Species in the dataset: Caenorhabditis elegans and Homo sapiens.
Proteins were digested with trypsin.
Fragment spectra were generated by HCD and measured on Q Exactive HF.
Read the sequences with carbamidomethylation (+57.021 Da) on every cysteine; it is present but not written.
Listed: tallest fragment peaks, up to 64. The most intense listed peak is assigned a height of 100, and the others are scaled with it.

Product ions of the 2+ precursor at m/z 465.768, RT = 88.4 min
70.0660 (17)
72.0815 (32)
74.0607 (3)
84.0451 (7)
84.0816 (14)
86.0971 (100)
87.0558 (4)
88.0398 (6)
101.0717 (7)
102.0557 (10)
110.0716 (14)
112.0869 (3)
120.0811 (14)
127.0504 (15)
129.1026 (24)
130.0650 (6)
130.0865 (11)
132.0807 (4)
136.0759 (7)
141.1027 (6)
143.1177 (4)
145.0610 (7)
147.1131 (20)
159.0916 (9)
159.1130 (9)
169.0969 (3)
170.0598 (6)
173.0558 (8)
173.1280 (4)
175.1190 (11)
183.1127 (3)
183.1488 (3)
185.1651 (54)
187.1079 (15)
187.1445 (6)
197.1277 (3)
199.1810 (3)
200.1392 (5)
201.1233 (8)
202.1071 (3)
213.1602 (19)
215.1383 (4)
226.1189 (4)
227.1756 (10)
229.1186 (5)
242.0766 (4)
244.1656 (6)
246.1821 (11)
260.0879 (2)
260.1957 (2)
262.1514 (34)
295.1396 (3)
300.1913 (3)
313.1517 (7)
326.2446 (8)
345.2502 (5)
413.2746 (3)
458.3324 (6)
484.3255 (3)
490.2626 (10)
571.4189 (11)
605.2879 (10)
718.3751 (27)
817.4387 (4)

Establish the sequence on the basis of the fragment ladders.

The neutral mass is 929.521 Da for the 2+ precursor at m/z 465.768.

The y series is read from the C-terminus and starts from water plus a proton (19.018):
y1 175.1190: +156.1012 = R
y2 262.1514: +87.0324 = S
y4 490.2626: +228.1112 = maybe D + L/I, or E + V, or M + P; order not shown
y5 605.2879: +115.0253 = D
y6 718.3751: +113.0872 = L/I
y7 817.4387: +99.0636 = V
From the last y ion to the whole peptide (MH+): 113.09 = L/I

We read the b series from the N-terminus, starting from a proton (1.007):
b2 213.1602: +212.1529 = maybe L/I + V; order not shown
b3 326.2446: +113.0844 = L/I

So far the sequence reads LVLD[228.1112]SR, with masses in place of the unread parts. L = Leu or Ile.

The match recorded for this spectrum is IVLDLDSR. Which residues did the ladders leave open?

228.1112 Da is LD, whose residues add up to 228.111.
Whole peptide: calculated 929.518 Da, measured 929.521.

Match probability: 99%
Fragment matches: 72.0815 = imm. V | 86.0971 = imm. L/I | 88.0398 = imm. D | 112.0869 = imm. R-NH3 | 175.1190 = y1 | 185.1651 = a2 | 201.1233 = internal-LD-CO | 213.1602 = b2 | 229.1186 = internal-LD | 262.1514 = y2 | 326.2446 = b3 | 490.2626 = y4 | 605.2879 = y5 | 718.3751 = y6 | 817.4387 = y7
Probable co-eluting peptide: GDSVILVVK, 2+, precursor 465.29. Ions: 147.1131 = y1 | 173.0558 = b2 | 246.1821 = y2 | 260.0879 = b3 | 345.2502 = y3 | 458.3324 = y4 | 571.4189 = y5